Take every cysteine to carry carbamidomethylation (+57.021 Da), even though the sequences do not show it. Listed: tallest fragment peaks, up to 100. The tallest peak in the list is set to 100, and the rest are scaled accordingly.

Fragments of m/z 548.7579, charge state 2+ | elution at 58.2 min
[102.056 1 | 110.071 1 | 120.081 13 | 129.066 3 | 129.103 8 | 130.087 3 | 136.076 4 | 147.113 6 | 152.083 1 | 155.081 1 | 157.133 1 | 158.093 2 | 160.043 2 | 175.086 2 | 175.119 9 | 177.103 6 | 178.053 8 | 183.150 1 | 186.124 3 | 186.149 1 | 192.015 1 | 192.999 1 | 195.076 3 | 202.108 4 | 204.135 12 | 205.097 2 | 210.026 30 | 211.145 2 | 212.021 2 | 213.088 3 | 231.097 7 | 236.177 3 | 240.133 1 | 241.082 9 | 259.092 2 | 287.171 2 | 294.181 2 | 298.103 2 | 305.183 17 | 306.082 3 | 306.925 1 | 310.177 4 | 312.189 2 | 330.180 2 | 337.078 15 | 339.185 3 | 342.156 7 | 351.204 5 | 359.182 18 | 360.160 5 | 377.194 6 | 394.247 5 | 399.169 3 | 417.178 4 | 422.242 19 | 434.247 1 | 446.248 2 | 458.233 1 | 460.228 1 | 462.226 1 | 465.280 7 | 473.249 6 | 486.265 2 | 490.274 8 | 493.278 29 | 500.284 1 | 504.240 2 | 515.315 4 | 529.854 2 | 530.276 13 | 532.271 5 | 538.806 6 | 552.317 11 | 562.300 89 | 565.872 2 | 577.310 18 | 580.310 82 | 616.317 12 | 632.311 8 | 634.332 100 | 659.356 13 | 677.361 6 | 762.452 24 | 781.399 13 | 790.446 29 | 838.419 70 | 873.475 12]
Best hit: EEGFGSLW[+15.9949]R (good)
Mods: oxidation on W8
Precursor error: +2.5 ppm
Backbone bonds with an ion: 7 of 8
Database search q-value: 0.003
Order not shown by the fragments: none
Fragment ions:
ion	m/z
a1	102.056
imm F	120.081
y1-NH3	158.093
y1	175.119
a2	231.097
b2-H2O	241.082
b2	259.092
b3-H2O	298.103
y2-H2O	359.182
y2	377.194
y3-NH3	473.249
y3	490.274
y4	577.310
y5-H2O	616.317
y5	634.332
y6	781.399
y7	838.419

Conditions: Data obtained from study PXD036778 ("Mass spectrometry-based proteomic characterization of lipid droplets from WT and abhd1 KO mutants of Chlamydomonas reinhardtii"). Source species: Chlamydomonas reinhardtii. Conditions of this sample: material: isolated lipid droplets; treatment: nitrogen starvation; genotype: wild type. The proteins were cleaved with trypsin. Acquisition instrument: Q Exactive HF.